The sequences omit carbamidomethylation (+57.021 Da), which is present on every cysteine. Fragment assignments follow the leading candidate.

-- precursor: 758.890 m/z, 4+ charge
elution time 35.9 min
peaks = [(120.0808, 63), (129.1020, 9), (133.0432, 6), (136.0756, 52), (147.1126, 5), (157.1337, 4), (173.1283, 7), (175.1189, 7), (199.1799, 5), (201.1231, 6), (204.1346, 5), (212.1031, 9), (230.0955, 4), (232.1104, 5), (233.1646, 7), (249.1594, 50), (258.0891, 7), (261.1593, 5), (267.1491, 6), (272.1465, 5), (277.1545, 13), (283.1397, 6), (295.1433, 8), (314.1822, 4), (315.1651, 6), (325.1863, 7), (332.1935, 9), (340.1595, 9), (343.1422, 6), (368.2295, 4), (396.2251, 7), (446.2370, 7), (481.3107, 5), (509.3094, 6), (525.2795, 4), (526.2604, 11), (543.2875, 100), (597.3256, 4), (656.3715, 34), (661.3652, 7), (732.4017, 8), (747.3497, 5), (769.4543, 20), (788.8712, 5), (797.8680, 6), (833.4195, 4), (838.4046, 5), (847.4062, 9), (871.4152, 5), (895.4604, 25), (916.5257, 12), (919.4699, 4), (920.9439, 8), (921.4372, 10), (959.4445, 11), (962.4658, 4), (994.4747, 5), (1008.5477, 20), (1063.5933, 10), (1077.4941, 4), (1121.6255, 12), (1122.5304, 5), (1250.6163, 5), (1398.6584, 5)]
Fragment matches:
543.2875: y5
120.0808: immonium F
136.0756: immonium Y
249.1594: a2
656.3715: y6
769.4543: y7
277.1545: b2
916.5257: y8
526.2604: y5-NH3
1063.5933: y9
340.1595: internal PNQ
212.1031: internal PN
332.1935: y3
129.1020: y1-H2O
295.1433: internal FF
325.1863: internal LPN
258.0891: internal PC
446.2370: y4
173.1283: internal TV-CO
233.1646: internal FI-CO
201.1231: internal TV
267.1491: internal FF-CO
133.0432: immonium C(cam)
315.1651: y3-NH3
147.1126: y1
261.1593: internal FI
204.1346: y2
1398.6584: b11
272.1465: y5^2
919.4699: y24^3
314.1822: y3-H2O
230.0955: internal PC-CO
833.4195: b7
Interpretation: YLPCSVLRMDYKGDATVFFILPNQGK (high, 90%)
Monoisotopic mass: 3031.5300 Da
Explained intensity: 70%
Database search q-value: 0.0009
Taxon: Homo sapiens
Order taken from the database: Y1-L2, P3-L7, R8-Y11, K12-V17

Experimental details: The sample under study is from Homo sapiens. Experimental condition: material: cord blood serum; clinical group: HLA-conferred type 1 diabetes risk; time: birth. Digestion was done with trypsin. MS/MS on Q Exactive HF, fragmentation by HCD.